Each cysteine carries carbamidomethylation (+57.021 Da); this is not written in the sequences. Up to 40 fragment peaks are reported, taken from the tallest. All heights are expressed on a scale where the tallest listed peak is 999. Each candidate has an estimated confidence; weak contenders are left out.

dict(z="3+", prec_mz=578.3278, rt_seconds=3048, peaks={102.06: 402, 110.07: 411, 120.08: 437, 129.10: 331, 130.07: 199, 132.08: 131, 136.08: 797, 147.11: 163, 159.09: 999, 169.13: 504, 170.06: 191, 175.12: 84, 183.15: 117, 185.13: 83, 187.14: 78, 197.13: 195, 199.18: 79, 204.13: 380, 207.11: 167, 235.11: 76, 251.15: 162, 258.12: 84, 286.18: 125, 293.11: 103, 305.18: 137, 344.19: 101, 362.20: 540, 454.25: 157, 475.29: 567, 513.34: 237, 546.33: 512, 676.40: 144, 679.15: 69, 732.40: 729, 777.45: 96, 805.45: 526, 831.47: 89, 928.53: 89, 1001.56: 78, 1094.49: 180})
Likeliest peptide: KVTIAYEPVWAIGTGK [0.99]
Theoretical neutral mass: 1731.9560 Da
Precursor error: +3.2 ppm
Intensity explained: 79%
Backbone bonds with an ion: 11 of 15
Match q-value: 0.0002
Protein: Triosephosphate isomerase (tpiA, S6A998)
Protein positions: 160-175
Precursor neutral mass: 1731.962 Da
Order not shown by the fragments: K1-A5
Interpreted peaks: imm. E at 102.06, y(1)-H2O at 129.10, imm. Y at 136.08, y(1) at 147.11, imm. W at 159.09, int. PV-CO at 169.13, int. IA at 185.13, int. PV at 197.13, y(2) at 204.13, int. AY-CO at 207.11, int. AY at 235.11, int. WA at 258.12, int. TIA at 286.18, int. YE at 293.11, y(3) at 305.18, y(4)-H2O at 344.19, y(4) at 362.20, int. PVWA at 454.25, y(5) at 475.29, b(5) at 513.34, y(6) at 546.33, b(6) at 676.40, y(7) at 732.40, a(7) at 777.45, b(7) at 805.45, y(8) at 831.47, y(9) at 928.53

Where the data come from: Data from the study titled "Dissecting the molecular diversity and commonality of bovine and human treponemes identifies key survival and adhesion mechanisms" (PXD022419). The sample: organism: Treponema pedis; material: cell pellet. Digest: trypsin. Mass spectrometer: Q Exactive.